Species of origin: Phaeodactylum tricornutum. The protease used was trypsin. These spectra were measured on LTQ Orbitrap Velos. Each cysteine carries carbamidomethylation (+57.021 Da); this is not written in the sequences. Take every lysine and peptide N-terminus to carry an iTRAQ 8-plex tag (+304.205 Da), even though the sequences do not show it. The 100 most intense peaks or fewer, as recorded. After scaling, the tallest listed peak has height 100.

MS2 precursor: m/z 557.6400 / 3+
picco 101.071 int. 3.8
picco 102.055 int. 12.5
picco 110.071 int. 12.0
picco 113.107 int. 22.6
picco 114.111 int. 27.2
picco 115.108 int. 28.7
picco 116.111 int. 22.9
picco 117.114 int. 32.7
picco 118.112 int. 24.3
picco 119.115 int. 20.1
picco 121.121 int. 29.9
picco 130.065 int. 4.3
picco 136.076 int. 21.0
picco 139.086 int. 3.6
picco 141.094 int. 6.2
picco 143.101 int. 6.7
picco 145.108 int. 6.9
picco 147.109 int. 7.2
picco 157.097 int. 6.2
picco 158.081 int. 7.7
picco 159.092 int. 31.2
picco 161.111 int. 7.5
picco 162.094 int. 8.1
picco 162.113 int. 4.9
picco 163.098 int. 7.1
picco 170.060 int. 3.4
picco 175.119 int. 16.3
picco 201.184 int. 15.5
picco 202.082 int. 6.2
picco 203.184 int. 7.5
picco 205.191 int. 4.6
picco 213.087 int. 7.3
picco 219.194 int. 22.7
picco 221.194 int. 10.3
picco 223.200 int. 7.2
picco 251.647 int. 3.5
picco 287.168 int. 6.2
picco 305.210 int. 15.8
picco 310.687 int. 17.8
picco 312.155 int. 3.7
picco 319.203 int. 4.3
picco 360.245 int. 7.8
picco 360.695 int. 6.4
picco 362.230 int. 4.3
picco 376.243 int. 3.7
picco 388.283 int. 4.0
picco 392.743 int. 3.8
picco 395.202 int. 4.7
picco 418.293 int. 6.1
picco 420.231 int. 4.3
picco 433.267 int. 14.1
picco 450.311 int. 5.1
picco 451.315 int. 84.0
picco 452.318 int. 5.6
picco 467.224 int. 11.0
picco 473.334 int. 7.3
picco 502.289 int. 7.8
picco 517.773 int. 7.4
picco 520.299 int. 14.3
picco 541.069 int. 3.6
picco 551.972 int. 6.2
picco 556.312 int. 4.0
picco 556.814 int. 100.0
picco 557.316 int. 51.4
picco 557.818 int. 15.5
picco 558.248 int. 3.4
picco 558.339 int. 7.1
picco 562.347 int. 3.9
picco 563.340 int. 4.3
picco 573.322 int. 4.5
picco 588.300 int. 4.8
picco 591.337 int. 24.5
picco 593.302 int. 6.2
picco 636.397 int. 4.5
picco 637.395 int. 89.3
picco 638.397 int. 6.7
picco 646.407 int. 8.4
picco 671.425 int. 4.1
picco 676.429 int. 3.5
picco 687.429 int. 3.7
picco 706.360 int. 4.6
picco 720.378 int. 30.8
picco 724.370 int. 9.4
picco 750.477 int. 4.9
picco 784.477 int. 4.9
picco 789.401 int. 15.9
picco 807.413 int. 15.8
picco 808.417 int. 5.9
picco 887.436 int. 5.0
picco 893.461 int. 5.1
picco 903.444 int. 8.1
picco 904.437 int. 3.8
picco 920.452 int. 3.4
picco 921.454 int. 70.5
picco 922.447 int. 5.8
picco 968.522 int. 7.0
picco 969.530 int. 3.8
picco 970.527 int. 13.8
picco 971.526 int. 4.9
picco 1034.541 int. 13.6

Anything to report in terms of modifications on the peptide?
No reportable modification.

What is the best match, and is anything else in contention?
GASAESNIWK
How sure: 0.90
Next best: n/a

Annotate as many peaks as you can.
{"451.32": "y1", "637.40": "y2", "319.20": "y2++", "750.48": "y3", "362.23": "b1", "433.27": "b2", "520.30": "b3", "591.34": "b4", "720.38": "b5", "807.41": "b6", "921.45": "b7", "1034.54": "b8", "310.69": "y2-NH3++", "502.29": "b3-H2O", "573.32": "b4-H2O", "789.40": "b6-H2O", "903.44": "b7-H2O", "563.34": "a4", "893.46": "a7", "551.97": "prec-NH3+++", "202.08": "int. SN", "102.06": "imm. E", "159.09": "imm. W", "305.21": "cleaved tag", "113.11": "tag reporter", "114.11": "tag reporter", "115.11": "tag reporter", "116.11": "tag reporter", "117.11": "tag reporter", "118.11": "tag reporter", "119.12": "tag reporter", "121.12": "tag reporter", "452.32": "y1 isotope", "638.40": "y2 isotope", "808.42": "b6 isotope"}

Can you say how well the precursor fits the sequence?
The calculated m/z equals 557.6489; accordingly, the error equals -16.0 ppm.